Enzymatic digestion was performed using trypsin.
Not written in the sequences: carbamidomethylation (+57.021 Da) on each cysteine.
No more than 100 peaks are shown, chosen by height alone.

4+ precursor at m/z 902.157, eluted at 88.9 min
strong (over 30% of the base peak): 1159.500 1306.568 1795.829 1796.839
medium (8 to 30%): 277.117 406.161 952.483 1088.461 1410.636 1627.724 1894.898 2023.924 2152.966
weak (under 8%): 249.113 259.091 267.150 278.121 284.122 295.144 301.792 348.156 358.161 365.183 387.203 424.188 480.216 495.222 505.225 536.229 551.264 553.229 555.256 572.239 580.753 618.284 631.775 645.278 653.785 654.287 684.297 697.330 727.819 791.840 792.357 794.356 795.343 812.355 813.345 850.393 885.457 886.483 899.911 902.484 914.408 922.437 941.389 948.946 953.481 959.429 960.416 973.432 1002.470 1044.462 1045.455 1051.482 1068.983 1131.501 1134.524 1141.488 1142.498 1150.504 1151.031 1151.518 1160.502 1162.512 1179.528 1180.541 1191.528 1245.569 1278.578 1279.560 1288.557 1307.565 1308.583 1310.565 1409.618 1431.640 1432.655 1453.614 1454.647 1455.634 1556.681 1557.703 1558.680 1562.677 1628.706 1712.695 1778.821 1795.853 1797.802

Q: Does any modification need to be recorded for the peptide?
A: None to report.

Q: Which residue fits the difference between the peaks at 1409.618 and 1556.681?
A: The residue matching the gap of 147.063 is phenylalanine (F), residue mass 147.068.

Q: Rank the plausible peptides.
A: DGPEREQFEAFFEEVPAAFTEQEKNEWMSK
Confidence: near certain

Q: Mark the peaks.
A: 259.091: EE internal, 267.150: FF-CO internal, 277.117: FE internal, 278.121: FE internal iso1, 284.122: GPE internal, 295.144: FF internal, 348.156: y3-NH3, 358.161: EEV internal, 365.183: y3, 387.203: PAAF internal, 406.161: FEE internal, 424.188: FFE internal, 480.216: b8++, 495.222: FEAF internal, 505.225: FEEV internal, 536.229: b9-NH3++, 551.264: y4, 553.229: FFEE internal, 555.256: b5, 645.278: b11-NH3++, 653.785: b11++, 684.297: b6, 791.840: b13++, 794.356: y6, 812.355: b7, 922.437: y7, 941.389: b8-H2O, 959.429: b8, 1051.482: y8, 1088.461: b9, 1131.501: a10, 1141.488: b10-H2O, 1142.498: b10-H2O iso1, 1150.504: y19++, 1159.500: b10, 1160.502: b10 iso1, 1162.512: y9-NH3, 1179.528: y9, 1180.541: y9 iso1, 1288.557: b11-H2O, 1306.568: b11, 1307.565: b11 iso1, 1308.583: y10, 1409.618: y11, 1453.614: b12, 1454.647: b25-H2O++, 1556.681: y12, 1627.724: y13, 1778.821: y15-NH3, 1795.829: y15, 1796.839: y15 iso1, 1894.898: y16, 2023.924: y17, 2152.966: y18

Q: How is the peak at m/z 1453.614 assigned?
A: The peak at m/z 1453.614 is assigned to b12, which represents the first 12 residues (DGPEREQFEAFF), charge 1+.

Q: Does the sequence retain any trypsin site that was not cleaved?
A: 2, located after R5 and K24.